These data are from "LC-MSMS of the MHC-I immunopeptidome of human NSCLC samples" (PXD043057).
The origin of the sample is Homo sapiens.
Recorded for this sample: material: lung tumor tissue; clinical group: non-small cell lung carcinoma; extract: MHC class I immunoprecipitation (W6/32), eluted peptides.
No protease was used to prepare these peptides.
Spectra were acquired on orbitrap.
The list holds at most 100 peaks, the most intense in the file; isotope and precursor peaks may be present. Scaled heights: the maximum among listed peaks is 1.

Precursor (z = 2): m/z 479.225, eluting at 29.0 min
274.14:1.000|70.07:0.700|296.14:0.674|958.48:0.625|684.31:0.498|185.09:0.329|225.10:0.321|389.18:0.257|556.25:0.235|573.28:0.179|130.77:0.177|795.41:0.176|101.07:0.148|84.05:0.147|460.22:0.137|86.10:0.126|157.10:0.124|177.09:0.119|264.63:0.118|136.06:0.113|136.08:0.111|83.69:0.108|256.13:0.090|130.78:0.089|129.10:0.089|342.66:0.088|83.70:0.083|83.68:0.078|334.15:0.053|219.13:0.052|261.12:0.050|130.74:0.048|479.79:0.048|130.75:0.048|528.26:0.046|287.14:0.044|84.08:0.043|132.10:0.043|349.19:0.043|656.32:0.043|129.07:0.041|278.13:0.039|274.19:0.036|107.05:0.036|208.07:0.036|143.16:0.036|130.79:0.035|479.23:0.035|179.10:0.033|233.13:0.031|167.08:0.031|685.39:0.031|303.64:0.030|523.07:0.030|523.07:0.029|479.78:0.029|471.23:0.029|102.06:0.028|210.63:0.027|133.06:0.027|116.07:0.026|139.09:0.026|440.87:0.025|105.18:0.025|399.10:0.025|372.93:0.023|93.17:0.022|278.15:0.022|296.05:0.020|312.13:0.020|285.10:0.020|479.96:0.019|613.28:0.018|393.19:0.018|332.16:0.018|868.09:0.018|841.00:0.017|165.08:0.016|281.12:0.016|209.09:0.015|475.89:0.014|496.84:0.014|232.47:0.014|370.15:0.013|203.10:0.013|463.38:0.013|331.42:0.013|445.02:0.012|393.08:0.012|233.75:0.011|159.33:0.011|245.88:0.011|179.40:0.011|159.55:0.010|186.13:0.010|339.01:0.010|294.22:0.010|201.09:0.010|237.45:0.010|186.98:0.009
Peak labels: [(177.09, "y2 +SA"), (274.14, "y3 +P"), (225.10, "b2 +SH"), (296.14, "b3 +A"), (393.19, "b4 +P"), (556.25, "b5 +Y"), (684.31, "b6 +Q"), (342.66, "b6 2+"), (256.13, "y3-H2O"), (278.13, "b3-H2O"), (528.26, "a5"), (656.32, "a6"), (157.10, "internal PS-CO"), (167.08, "internal PS-H2O"), (185.09, "internal PS"), (233.13, "internal PY-CO"), (261.12, "internal PY"), (332.16, "internal APY"), (389.18, "internal PYQ"), (460.22, "internal APYQ"), (70.07, "immonium P"), (84.05, "immonium Q-NH3"), (101.07, "immonium Q"), (136.08, "immonium Y")]
Proposed sequence: SHAPYQPSA (0.99)
Modifications: none | Matched intensity: 60% | Bond coverage: 6 of 8 | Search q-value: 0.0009 | Source protein: Protein transport protein Sec24D (SEC24D, O94855) | Protein positions: 96-104 | Precursor neutral mass: 956.435 Da